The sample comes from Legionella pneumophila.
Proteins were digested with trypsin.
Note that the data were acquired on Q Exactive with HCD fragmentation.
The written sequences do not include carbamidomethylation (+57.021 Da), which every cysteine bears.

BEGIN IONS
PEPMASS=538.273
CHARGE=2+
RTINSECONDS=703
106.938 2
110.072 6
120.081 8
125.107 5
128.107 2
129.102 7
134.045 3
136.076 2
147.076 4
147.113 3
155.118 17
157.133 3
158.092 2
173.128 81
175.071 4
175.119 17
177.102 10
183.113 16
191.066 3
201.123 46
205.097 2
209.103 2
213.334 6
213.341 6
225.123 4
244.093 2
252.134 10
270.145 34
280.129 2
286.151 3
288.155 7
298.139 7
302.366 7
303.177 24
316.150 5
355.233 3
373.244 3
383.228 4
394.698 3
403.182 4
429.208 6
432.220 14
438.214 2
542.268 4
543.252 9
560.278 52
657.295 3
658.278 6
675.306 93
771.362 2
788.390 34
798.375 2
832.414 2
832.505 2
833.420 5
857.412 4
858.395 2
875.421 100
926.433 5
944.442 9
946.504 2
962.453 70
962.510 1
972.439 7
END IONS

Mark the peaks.
175.12: y1, 303.18: y2, 432.22: y3, 560.28: y4, 675.31: y5, 788.39: y6, 394.70: y6²⁺, 875.42: y7, 438.21: y7²⁺, 962.45: y8, 201.12: b2, 288.16: b3, 158.09: y1-NH3, 286.15: y2-NH3, 542.27: y4-H2O, 543.25: y4-NH3, 657.30: y5-H2O, 658.28: y5-NH3, 771.36: y6-NH3, 857.41: y7-H2O, 858.40: y7-NH3, 429.21: y7-H2O²⁺, 944.44: y8-H2O, 183.11: b2-H2O, 270.15: b3-H2O, 383.23: b4-H2O, 173.13: a2, 147.08: int(SS-CO), 175.07: int(SS), 244.09: int(DQ), 298.14: int(SLD-H2O), 316.15: int(SLD), 403.18: int(SSLD)

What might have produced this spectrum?
LSSLDQEQR, 0.99

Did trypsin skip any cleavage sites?
None present.